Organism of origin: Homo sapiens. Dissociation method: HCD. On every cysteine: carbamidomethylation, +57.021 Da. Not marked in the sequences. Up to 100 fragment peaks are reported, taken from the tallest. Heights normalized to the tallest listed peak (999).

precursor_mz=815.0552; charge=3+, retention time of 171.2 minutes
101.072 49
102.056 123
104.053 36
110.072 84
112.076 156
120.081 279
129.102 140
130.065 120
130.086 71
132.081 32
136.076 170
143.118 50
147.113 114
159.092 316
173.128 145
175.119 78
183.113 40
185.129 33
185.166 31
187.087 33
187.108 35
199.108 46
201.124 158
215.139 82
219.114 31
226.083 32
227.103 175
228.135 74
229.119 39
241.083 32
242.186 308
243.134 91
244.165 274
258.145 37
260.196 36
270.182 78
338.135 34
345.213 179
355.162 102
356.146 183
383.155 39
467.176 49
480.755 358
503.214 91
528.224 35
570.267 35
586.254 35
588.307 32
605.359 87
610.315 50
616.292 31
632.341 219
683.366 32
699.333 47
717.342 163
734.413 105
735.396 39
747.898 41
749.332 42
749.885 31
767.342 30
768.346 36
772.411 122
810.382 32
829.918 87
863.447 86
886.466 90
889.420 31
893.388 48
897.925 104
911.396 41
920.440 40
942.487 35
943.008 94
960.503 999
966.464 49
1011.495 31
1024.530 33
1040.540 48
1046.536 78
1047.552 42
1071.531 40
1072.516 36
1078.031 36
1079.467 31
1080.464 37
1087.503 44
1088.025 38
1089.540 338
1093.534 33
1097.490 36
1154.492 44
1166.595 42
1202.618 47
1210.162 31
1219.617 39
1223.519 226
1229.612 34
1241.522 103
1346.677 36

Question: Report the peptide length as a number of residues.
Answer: Length: 22 residues.

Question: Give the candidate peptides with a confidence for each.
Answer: LGTTCYASGWGSIEPEEFLTPK
Estimated probability: 98%

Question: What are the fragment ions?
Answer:
y8+: 960.503
y8++: 480.755
y9+: 1089.540
imm(W): 159.092
imm(F): 120.081
y2+: 244.165
b12-H2O+: 1223.519
internal-EPE: 356.146
y3+: 345.213
internal-EP: 227.103
imm(Y): 136.076
internal-PEEFLT: 717.342
internal-SI: 201.124
internal-SI-CO: 173.128
y1-H2O+: 129.102
imm(E): 102.056
y1+: 147.113
y6+: 734.413
b12+: 1241.522
internal-IE: 243.134
internal-PEEF: 503.214
y15-H2O++: 829.918
y5+: 605.359
y7+: 863.447
internal-LT: 215.139
y1-NH3+: 130.086
a2+: 143.118
b9-H2O+: 893.388
y10+: 1202.618
internal-TP: 199.108
b11+: 1154.492
b7-H2O+: 749.332
b9+: 911.396
y9-H2O+: 1071.531
internal-SI-H2O: 183.113
b10-H2O+ isotope: 1080.464
internal-GSI: 258.145
y9-NH3+: 1072.516
y12+: 1346.677
b10+: 1097.490
y8-H2O+: 942.487
internal-EPE-H2O: 338.135
b10-H2O+: 1079.467
b7+: 767.342